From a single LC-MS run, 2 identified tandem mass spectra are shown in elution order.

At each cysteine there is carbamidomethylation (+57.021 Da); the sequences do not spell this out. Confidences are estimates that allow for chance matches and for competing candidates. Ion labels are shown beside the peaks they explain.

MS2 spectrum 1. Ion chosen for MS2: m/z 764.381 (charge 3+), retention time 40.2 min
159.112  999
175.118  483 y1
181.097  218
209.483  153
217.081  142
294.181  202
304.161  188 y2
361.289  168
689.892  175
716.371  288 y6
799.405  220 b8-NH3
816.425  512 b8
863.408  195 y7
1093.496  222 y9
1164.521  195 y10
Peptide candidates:
#1 IPSAVGYQPTLATEM[Oxidation]GNLQER (prob. 0.90)
Modifications: oxidation on M15
Monoisotopic mass: 2290.1263 Da
Bond coverage: 7 of 20
Species: Caulobacter vibrioides

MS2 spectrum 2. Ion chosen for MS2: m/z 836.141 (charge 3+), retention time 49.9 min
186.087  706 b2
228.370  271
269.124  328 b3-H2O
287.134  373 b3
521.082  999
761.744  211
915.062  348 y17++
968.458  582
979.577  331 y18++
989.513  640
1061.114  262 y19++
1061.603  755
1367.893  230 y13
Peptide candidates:
#1 ANTVYEGQYLLGTSIARPLIAKK (prob. 0.90)
Modifications: none
Monoisotopic mass: 2505.3955 Da
Bond coverage: 6 of 22
Species: Caulobacter vibrioides

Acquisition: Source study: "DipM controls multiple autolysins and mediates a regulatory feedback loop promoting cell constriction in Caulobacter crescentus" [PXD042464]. In terms of species, the sample is from Caulobacter vibrioides. Sample details: strain: NA1000 derivative; material: cells; extract: anti-FLAG co-immunoprecipitation after formaldehyde crosslinking. Peptides were generated by digestion with trypsin. Instrument and fragmentation method: Q Exactive Plus, HCD.